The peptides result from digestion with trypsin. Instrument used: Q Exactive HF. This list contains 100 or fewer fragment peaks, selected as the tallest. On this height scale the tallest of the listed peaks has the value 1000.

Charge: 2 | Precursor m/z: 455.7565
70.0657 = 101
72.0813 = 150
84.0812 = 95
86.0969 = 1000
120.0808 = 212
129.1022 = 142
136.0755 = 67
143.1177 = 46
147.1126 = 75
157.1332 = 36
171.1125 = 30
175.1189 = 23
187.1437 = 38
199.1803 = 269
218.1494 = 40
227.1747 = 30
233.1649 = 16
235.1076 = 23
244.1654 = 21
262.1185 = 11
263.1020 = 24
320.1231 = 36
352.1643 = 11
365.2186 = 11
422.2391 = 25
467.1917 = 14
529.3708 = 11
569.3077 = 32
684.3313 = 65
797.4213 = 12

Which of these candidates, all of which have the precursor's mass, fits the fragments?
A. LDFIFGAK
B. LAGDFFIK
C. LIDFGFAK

C, peptide LIDFGFAK. Matched b and y ion counts: 4 for A, 2 for B and 8 for C.

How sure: confident
Peak assignments:
  86.0969 imm(L/I)
  199.1803 a(2)
  120.0808 imm(F)
  129.1022 y(1)-H2O
  84.0812 imm(K-NH3)
  147.1126 y(1)
  684.3313 y(6)
  218.1494 y(2)
  320.1231 internal DFG
  569.3077 y(5)
  227.1747 b(2)
  422.2391 y(4)
  263.1020 internal DF
  235.1076 internal DF-CO
  467.1917 internal DFGF
  797.4213 y(7)
  365.2186 y(3)
  352.1643 internal FGF